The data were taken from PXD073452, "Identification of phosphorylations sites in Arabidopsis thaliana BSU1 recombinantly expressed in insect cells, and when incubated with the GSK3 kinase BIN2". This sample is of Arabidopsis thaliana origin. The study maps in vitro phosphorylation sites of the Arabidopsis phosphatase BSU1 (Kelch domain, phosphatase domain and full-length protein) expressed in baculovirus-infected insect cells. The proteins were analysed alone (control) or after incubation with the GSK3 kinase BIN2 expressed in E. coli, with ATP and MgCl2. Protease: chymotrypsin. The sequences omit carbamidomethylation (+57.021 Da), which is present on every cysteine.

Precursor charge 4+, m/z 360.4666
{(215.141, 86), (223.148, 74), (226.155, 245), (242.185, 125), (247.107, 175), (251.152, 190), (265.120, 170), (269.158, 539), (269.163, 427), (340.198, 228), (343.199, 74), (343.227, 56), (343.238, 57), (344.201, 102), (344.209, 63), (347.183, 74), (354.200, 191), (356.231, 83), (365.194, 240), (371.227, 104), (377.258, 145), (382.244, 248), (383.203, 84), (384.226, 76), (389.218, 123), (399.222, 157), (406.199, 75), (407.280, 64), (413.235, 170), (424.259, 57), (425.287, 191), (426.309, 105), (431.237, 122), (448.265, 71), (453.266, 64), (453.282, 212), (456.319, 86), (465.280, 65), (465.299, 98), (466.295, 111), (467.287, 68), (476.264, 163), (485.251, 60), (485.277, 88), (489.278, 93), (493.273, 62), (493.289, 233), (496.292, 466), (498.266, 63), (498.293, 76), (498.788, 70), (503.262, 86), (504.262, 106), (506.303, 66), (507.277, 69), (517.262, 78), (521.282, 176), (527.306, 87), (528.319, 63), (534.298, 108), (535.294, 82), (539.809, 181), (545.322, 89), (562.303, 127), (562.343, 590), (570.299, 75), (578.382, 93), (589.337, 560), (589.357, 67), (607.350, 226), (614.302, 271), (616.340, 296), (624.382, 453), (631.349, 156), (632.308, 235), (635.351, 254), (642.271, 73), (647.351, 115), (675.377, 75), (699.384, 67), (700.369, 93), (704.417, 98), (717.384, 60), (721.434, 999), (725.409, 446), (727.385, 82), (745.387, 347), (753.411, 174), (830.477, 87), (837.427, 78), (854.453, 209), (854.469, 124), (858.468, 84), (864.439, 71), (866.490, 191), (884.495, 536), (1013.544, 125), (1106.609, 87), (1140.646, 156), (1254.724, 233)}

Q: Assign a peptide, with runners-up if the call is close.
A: ALKIEYPKNIHL
Confidence in the match: 99%
Other candidates: n/a

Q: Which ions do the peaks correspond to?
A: 251.152 (y2-H2O), 269.163 (y2), 340.198 (internal PKN), 356.231 (internal KNI), 365.194 (internal NIH), 371.227 (internal KIE), 382.244 (y3), 389.218 (internal YPK), 406.199 (internal IEY), 426.309 (b4), 453.282 (internal PKNI), 493.289 (internal KNIH), 496.292 (y4), 498.266 (y8-H2O++), 503.262 (internal YPKN), 507.277 (y8++), 607.350 (y5-NH3), 624.382 (y5), 704.417 (y6-NH3), 721.434 (y6), 884.495 (y7), 1013.544 (y8), 1254.724 (y10)

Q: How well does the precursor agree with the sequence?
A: Calculated m/z: 360.4659; error: +2.0 ppm.

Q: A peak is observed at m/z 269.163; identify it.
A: The peak at m/z 269.163 belongs to y2, i.e. the last 2 residues (HL), charge 1+.

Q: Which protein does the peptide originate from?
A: Serine/threonine-protein phosphatase BSU1 (BSU1, Q9LR78), residues 561 to 572 (not unique: other genes encoding it, 2).